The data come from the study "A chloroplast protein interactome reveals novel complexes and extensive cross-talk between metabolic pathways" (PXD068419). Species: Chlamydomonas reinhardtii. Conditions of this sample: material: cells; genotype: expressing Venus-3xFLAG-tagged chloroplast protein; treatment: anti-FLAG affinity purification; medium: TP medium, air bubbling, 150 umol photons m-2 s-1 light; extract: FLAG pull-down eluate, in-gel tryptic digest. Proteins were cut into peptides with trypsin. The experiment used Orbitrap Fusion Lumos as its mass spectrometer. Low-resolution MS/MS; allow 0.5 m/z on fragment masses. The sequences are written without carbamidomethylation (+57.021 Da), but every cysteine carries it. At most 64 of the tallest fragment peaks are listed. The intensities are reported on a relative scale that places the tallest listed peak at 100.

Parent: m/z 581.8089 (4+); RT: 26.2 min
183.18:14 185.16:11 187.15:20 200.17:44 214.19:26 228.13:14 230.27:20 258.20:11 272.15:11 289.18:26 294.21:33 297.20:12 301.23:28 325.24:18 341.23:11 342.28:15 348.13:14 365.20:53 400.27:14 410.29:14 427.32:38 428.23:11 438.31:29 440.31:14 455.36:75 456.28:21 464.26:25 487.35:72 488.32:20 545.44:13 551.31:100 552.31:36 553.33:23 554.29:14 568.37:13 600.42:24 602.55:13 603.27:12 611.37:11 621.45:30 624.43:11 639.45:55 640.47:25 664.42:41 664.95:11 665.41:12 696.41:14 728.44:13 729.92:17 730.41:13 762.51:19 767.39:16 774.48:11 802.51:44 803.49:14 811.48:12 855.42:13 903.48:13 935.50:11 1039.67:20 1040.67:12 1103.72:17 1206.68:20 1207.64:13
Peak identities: {"294.21": "y2 +M(+15.99)K", "365.20": "y3 +A", "183.18": "y3 2+", "464.26": "y4 +V", "551.31": "y5 +S", "664.42": "y6 +I", "1103.72": "y10", "696.41": "y12 2+ +CK", "935.50": "y16 2+", "342.28": "b3 +KVN", "455.36": "b4 +I", "639.45": "b6 +PS", "802.51": "b7 +Y", "611.37": "b10 2+ +MCK", "325.24": "b3-NH3", "438.31": "b4-NH3", "621.45": "b6-H2O", "602.55": "b10-H2O 2+", "200.17": "a2", "427.32": "a4", "774.48": "a7", "228.13": "b2 or b4 2+", "456.28": "b4 13C", "640.47": "b6 13C", "803.49": "b7 13C"}
Interpretation: KVNIPSYMCKPKDVISVAM(+15.99)K, 99%
Elemental formula: C102H174N26O29S3 | Theoretical neutral mass: 2323.2102 Da | Error: -1.6 ppm | Explained intensity: 53% | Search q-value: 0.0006 | From protein: Small ribosomal subunit protein uS4c (rps4, P48270) | Position in protein: 143-162 | Order taken from the database: K1-N3, P5-S6, C9-K10, P11-V14, M19-K20